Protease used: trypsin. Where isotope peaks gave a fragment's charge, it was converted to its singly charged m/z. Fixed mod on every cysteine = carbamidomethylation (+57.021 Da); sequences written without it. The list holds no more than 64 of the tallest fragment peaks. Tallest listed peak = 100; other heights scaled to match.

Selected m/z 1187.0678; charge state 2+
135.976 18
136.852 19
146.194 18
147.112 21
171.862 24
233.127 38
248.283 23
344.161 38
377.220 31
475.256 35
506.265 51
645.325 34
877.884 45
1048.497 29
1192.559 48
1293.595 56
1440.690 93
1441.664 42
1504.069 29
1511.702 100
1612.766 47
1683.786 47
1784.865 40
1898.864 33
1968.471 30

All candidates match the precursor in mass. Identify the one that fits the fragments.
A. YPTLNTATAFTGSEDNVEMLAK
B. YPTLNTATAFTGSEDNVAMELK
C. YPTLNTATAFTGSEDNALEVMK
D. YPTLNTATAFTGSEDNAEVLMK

Candidate C. Matching b and y ions: 11 for A, 11 for B, 13 for C and 11 for D.

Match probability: 0.99
Interpreted peaks: y1 +K at 147.11, y3 +VM at 377.22, y4 +E at 506.27, y9 at 1048.50, y11 +GS at 1192.56, y12 +T at 1293.60, y13 +F at 1440.69, y14 +A at 1511.70, y15 +T at 1612.77, y16 +A at 1683.79, y17 +T at 1784.87, y18 +N at 1898.86, b4 at 475.26, b3-H2O at 344.16, a2 at 233.13